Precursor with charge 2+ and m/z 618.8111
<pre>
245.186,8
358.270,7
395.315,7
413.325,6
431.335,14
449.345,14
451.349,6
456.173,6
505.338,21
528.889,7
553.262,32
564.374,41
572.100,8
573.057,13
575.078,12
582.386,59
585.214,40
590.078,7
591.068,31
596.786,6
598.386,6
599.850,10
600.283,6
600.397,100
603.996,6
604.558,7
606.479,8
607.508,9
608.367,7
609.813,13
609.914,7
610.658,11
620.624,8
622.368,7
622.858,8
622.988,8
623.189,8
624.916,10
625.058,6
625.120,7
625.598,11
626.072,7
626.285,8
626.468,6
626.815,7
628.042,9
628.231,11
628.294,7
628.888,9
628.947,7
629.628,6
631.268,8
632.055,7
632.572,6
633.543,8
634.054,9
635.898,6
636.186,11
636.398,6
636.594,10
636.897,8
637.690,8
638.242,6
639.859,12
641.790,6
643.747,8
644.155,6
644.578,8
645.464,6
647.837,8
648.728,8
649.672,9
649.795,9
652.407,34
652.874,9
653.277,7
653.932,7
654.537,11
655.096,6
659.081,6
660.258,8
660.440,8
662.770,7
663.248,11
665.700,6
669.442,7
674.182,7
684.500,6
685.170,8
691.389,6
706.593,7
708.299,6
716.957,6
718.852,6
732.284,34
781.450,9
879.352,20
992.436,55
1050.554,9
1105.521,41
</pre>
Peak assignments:
- 245.186: y2
- 358.270: y3
- 505.338: y4
- 652.407: y5
- 781.450: y6
- 1050.554: y9
- 456.173: b5
- 585.214: b6
- 732.284: b7
- 879.352: b8
- 992.436: b9
- 1105.521: b10
Candidate sequences:
1. GEPGDEFFIIL - 99%
Chemical formula: C59H85N11O18 | Share of listed intensity explained: 24% | Bonds covered: 7 of 10 | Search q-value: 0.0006 | From protein: cAMP-dependent protein kinase type I-alpha regulatory subunit (PRKAR1A, P10644)

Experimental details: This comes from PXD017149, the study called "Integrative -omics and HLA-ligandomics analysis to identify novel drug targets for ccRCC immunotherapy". Sample from Homo sapiens. The sample: material: tumor tissue; clinical group: clear cell renal cell carcinoma; extract: HLA class I peptides (W6/32 immunoprecipitation). Enzyme field: none; sample not digested. For these measurements the instrument was LTQ Orbitrap and fragmentation was done by CID.